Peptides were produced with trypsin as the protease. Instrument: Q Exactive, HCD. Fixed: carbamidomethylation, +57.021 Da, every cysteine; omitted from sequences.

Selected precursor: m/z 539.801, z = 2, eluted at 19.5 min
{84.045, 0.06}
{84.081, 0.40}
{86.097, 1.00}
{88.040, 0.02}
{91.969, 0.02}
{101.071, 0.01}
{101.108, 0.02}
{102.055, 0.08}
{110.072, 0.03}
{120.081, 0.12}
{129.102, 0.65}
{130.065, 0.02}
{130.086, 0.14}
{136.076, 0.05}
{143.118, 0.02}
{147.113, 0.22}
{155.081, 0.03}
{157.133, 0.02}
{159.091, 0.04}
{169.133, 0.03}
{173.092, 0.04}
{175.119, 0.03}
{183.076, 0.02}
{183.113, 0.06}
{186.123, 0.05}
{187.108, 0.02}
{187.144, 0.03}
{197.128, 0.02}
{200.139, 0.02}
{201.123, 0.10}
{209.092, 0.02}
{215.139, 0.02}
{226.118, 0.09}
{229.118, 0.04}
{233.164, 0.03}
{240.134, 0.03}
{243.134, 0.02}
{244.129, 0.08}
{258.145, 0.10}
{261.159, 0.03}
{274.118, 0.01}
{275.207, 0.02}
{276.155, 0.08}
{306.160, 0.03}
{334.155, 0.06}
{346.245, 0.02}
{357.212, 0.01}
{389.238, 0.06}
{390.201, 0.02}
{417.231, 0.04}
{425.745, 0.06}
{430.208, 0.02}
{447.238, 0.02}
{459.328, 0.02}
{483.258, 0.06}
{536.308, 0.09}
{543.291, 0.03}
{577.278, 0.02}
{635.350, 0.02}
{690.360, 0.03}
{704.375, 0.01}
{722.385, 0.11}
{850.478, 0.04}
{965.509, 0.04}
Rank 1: IDKWFLEK, probability 99%
Modifications: none
Matched intensity: 85%
Backbone bonds with an ion: 7 of 7
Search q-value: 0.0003
Observed mass: 1077.587 Da
Order taken from the database: none
Annotation:
84.05  Imm-E-H2O
84.08  Imm-K-NH3
86.10  Imm-L/I
88.04  Imm-D
101.11  Imm-K
102.06  Imm-E
120.08  Imm-F
129.10  y1-H2O
130.09  y1-NH3
147.11  y1
159.09  Imm-W
201.12  a2
215.14  int LE-CO
229.12  b2
233.16  int FL-CO
243.13  int LE
244.13  int DK
258.15  y2-H2O
261.16  int FL
276.16  y2
306.16  int WF-CO
334.16  int WF
357.21  b3
389.24  y3
390.20  int FLE
417.23  y6-NH3 2+
425.75  y6 2+
430.21  int DKW
447.24  int WFL
483.26  y7 2+
536.31  y4
543.29  b4
577.28  int DKWF
690.36  b5
704.38  y5-H2O
722.39  y5
850.48  y6
965.51  y7